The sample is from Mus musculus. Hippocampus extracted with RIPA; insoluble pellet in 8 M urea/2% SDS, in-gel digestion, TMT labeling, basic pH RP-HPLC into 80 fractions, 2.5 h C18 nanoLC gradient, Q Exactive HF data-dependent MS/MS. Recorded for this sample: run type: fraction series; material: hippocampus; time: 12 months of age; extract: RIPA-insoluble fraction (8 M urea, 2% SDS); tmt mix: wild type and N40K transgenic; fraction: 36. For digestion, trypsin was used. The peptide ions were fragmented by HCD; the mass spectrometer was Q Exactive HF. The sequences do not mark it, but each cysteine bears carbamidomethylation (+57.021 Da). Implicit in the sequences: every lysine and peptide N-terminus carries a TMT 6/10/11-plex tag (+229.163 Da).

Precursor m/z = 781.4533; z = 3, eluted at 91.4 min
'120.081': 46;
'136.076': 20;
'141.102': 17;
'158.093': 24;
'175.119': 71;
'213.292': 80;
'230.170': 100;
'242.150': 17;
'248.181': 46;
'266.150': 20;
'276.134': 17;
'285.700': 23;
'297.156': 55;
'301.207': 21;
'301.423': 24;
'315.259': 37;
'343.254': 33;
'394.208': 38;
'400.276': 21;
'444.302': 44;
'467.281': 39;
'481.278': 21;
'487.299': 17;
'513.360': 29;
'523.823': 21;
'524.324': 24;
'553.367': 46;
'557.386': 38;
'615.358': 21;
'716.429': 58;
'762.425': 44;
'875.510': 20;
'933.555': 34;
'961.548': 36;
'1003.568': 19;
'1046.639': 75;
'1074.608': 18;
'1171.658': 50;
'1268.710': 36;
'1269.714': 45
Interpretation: AIRYPMIPPAQLFQLQAR (0.99)
PTMs: only the fixed ones | Formula: C106[13C]4H177N28[15N]O25S | Calculated monoisotopic mass: 2341.3296 Da | Mass error: +3.6 ppm | Share of listed intensity explained: 63% | Cleavages seen: 12 of 17 | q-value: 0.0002 | Protein's organism: Mus musculus | Measured neutral mass: 2341.338 Da | Order taken from the database: I2-R3, Y4-M6, L15-A17
Matched peaks: 175.119 = y1; 487.299 = y4; 615.358 = y5; 762.425 = y6; 875.510 = y7; 1003.568 = y8; 1074.608 = y9; 1171.658 = y10; 1268.710 = y11; 301.207 = b1; 285.700 = b3^2; 961.548 = b6; 481.278 = b6^2; 158.093 = y1-NH3; 553.367 = b3-NH3; 716.429 = b4-NH3; 933.555 = a6; 242.150 = internal QL; 266.150 = internal PPA; 276.134 = internal FQ; 297.156 = internal PAQ; 394.208 = internal PPAQ; 120.081 = F immonium; 136.076 = Y immonium; 230.170 = intact tag; 1269.714 = y11 isotope